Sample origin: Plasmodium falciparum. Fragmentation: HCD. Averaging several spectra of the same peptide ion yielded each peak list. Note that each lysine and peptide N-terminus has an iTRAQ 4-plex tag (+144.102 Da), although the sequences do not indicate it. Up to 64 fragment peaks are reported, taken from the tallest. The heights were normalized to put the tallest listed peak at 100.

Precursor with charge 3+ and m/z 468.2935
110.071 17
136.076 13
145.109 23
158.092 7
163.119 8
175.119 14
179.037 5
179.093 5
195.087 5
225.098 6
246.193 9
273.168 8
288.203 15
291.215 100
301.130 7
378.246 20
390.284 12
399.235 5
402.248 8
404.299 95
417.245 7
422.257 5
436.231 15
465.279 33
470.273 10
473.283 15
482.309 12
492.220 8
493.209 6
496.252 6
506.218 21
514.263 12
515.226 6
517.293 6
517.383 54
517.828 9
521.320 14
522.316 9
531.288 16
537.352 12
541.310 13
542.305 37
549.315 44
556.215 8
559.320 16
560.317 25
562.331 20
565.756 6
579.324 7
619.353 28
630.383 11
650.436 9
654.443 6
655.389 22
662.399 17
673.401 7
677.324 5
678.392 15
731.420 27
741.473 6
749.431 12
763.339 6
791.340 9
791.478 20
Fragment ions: 291.215: y1 +K, 404.299: y2 +I, 517.383: y3 +L, 654.443: y4 +H, 741.473: y5 +S, 273.168: b1 +Q, 436.231: b2 +Y, 549.315: b3 +I, 662.399: b4 +I, 749.431: b5 +S, 731.420: b5-18, 521.320: a3, 225.098: SH internal, 110.071: imm(H), 136.076: imm(Y), 145.109: tag ion, 522.316: a3 iso1
Assignment: QYIISHLIK (confidence 99%)
Calculated mass: 1401.8588 Da | Explained intensity: 45% | Backbone bonds with an ion: 8 of 8